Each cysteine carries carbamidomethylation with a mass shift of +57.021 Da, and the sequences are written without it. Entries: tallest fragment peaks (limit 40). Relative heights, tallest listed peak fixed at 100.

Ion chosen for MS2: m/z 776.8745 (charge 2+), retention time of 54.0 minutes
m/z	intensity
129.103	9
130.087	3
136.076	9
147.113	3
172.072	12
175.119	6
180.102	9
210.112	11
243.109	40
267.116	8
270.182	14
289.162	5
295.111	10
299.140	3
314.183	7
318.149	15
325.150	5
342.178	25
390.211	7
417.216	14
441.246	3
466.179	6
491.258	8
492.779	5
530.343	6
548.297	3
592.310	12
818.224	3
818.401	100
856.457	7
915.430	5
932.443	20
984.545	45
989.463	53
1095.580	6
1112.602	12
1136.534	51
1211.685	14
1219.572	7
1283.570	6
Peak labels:
a2: 129.103
int(GN): 172.072
y1: 175.119
int(M[+15.9949]F-CO): 267.116
b3: 270.182
y3: 289.162
int(M[+15.9949]F): 295.111
int(GIM[+15.9949]): 318.149
y4: 390.211
b4: 417.216
int(M[+15.9949]FGN): 466.179
y5: 491.258
y6: 592.310
y8: 818.401
y9: 932.443
y10: 989.463
y11: 1136.534
y12-CH4SO: 1219.572
y12: 1283.570
What it could be: {"VGIM[+15.9949]FGNPETTTGGR": 0.99}
Elemental formula: C65H105N19O23S | Matched intensity: 62% | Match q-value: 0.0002 | Source protein: Protein RecA (recA, Q18BJ4) | Protein positions: 200-214 | Taxon: Clostridioides difficile | Neutral mass: 1551.734 Da | Residues the ladder does not order: V1-I3, P8-E9

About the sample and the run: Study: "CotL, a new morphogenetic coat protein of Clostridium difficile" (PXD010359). organism=Clostridioides difficile 630. Sample conditions: strain: 630; material: spores; extract: total spore proteins, urea 8 M. For digestion, trypsin was used. Recorded with HCD fragmentation (instrument: Q Exactive HF).